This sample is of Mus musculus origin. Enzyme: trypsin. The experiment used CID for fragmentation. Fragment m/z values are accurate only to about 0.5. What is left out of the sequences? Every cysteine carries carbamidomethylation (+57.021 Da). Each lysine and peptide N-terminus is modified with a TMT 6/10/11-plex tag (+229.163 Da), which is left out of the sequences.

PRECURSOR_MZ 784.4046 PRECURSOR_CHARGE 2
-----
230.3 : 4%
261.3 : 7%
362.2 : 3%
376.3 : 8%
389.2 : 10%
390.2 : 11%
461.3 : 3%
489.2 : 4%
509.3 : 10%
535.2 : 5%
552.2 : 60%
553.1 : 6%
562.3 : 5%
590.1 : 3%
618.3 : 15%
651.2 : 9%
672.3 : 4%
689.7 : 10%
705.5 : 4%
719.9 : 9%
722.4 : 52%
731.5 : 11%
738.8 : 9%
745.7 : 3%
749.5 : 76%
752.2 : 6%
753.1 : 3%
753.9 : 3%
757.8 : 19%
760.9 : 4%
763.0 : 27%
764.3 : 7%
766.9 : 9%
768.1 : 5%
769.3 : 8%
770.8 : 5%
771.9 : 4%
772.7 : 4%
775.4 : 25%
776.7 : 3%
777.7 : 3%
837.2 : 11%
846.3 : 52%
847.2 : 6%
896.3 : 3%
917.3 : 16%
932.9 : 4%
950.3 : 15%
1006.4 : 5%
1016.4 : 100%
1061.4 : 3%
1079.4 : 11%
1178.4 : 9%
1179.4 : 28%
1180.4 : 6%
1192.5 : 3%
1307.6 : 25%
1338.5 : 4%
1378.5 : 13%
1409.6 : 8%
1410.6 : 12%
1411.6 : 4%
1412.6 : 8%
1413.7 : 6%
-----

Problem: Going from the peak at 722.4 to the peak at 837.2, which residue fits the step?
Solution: The difference is 114.8, which corresponds to aspartate (D), residue mass 115.0.

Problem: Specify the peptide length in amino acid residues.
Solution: It contains 8 residues.

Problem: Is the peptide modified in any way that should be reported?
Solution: No, none.

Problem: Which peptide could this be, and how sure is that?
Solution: CVELDCWK
Confidence: 99%

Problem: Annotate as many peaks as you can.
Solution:
- a1, 362.2
- y1, 376.3
- b1, 390.2
- a2, 461.3
- b2, 489.2
- y2, 562.3
- b3, 618.3
- y3, 722.4
- b4, 731.5
- prec-H2O 2+, 775.4
- y4, 837.2
- b5, 846.3
- b5 M+1, 847.2
- y5, 950.3
- b6, 1006.4
- y6-H2O, 1061.4
- y6, 1079.4
- y7, 1178.4
- b7, 1192.5

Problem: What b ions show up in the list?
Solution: b1, b2, b3, b4, b5, b6 and b7.

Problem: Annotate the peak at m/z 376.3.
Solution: Identity of m/z 376.3: y1 - the last residue (K), charge 1+.